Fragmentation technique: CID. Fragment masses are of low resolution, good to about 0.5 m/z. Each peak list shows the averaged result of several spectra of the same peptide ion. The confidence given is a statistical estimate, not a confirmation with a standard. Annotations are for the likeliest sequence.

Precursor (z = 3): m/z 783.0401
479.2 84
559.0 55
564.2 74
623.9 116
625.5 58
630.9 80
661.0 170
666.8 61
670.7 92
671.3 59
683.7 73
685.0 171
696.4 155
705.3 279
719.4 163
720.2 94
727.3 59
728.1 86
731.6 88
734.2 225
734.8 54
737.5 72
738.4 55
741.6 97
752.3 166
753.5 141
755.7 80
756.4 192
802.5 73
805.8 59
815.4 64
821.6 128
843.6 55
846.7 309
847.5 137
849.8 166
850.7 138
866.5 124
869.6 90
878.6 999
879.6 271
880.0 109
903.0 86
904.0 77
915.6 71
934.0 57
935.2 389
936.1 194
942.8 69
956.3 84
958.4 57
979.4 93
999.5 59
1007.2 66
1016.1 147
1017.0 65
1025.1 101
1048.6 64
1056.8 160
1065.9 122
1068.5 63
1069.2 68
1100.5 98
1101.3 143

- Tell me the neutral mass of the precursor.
  It is 2346.098 Da, since (m/z − 1.00728) × 3 gives that value.

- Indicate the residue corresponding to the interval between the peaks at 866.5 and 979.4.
  That is a gap of 112.9, so it matches leucine or isoleucine (L/I) (residue mass 113.1).

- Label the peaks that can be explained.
  719.4 [y7]; 866.5 [y8]; 979.4 [y9]; 630.9 [y12^2]; 696.4 [y13^2]; 821.6 [y15^2]; 849.8 [y16^2]; 878.6 [y17^2]; 935.2 [y18^2]; 623.9 [y18^3]; 999.5 [y19^2]; 1100.5 [y21^2]; 479.2 [b4]; 956.3 [b9]; 685.0 [b13^2]; 741.6 [b14^2]; 1016.1 [b19^2]; 1101.3 [b21^2]

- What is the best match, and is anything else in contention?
  FSDEIGGHLMSGHIM[Oxidation]TTAEVAK
P(correct): 0.99
Close rivals: none

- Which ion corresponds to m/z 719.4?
  The ion at m/z 719.4 is y7, corresponding to the last 7 residues (TTAEVAK), charge 1+.